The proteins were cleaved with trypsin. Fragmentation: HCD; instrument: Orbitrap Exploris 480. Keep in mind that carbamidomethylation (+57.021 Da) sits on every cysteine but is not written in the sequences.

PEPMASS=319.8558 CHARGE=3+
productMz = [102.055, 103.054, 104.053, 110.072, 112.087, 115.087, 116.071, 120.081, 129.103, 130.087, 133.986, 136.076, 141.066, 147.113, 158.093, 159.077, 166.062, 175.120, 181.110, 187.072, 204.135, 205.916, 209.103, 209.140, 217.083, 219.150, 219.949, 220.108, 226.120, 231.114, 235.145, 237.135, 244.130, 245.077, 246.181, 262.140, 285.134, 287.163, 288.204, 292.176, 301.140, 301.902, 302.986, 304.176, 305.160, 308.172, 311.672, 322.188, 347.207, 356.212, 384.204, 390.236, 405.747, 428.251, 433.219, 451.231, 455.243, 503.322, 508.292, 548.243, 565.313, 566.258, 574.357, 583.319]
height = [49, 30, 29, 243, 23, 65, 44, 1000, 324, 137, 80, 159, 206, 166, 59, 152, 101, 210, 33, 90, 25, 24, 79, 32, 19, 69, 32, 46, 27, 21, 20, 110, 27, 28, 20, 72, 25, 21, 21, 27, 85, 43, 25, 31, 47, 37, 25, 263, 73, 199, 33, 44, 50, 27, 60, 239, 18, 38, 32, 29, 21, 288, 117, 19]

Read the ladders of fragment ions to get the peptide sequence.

The uncharged mass of the precursor at m/z 319.8558 (3+) is 956.546 Da.

Stepping through the y ions from the C-terminus, beginning from water plus a proton (19.018):
y1 147.113: +128.095 = K
y2 262.140: +115.027 = D
y3 390.236: +128.096 = K
y4 503.322: +113.086 = L/I
y5 574.357: +71.035 = A
Mass difference, last y ion to MH+: 383.20 = a gap that this step does not resolve

b ions: N-terminus first, starting mass one proton (1.007):
b 384.204: +383.197 = a gap that this step does not resolve
b 455.243: +71.039 = A

Sequence with mass gaps: <gap 383.197>ALKDK. Each L may be isoleucine.

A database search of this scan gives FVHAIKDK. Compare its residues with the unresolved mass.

The gap of 383.197 is FVH, calculated 383.196.
Peptide mass: 956.544 Da (calculated).

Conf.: confident
Ions assigned: y1+ (147.113) | y2+ (262.140) | y3+ (390.236) | y4+ (503.322) | y5+ (574.357) | y6++ (356.212) | y7++ (405.747) | b3+ (384.204) | b4+ (455.243) | y1-H2O+ (129.103) | y1-NH3+ (130.087) | y2-H2O+ (244.130) | y6-H2O++ (347.207) | a2+ (219.150) | int VHA (308.172) | int HAI (322.188) | int AIKD (428.251) | imm. H (110.072) | imm. F (120.081)